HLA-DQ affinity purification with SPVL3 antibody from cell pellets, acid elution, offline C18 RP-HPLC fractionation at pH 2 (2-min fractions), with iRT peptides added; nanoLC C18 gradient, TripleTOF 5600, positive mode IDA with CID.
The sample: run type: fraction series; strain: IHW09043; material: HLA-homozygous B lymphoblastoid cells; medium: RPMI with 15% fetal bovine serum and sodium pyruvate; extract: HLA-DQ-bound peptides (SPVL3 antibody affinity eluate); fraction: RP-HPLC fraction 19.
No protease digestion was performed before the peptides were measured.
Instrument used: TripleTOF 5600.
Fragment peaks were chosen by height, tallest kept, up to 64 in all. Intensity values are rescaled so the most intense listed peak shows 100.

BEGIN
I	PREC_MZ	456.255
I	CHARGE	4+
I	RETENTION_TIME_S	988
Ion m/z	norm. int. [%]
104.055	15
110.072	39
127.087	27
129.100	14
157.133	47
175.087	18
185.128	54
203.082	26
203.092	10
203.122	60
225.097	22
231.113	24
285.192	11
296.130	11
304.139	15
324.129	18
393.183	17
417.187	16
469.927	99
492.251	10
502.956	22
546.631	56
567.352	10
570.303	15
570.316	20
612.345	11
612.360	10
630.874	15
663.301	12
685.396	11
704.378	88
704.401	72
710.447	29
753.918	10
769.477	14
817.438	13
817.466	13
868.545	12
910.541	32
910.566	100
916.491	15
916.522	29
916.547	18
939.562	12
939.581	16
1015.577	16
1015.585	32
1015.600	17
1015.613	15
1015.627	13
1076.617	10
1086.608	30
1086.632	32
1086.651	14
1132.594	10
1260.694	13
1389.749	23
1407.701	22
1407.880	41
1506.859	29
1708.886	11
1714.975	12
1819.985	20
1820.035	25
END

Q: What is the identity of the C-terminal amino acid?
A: E, glutamate.

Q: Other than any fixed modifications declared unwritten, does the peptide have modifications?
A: None.

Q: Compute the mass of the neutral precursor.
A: Result 1820.991 Da; calc: (m/z − 1.00728) × 4.

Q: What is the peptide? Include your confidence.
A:
1) LAMVPSHAVVARTVGGKE	99%

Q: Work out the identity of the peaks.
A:
y14+++: 469.927
y14++: 704.378
y16+++: 546.631
b2+: 185.128
a2+: 157.133
immonium H: 110.072
y11+: 1086.632
y10+: 1015.585
y9+: 916.522
y15+: 1506.859
y14-H2O+: 1389.749
y15+++: 502.956
y17+++: 570.316
immonium M: 104.055
y8+: 817.466
y12++: 612.345
y17+: 1708.886
y15++: 753.918

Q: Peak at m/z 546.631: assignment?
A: m/z 546.631, ion y16+++, the last 16 residues (MVPSHAVVARTVGGKE), charge 3+.

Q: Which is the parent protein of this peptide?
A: Serotransferrin (TF, Q29443, Bos taurus), residues 266 to 283.

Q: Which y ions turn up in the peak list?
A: y8, y9, y10, y11, y12, y14, y15, y16 and y17.

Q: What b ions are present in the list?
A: b2.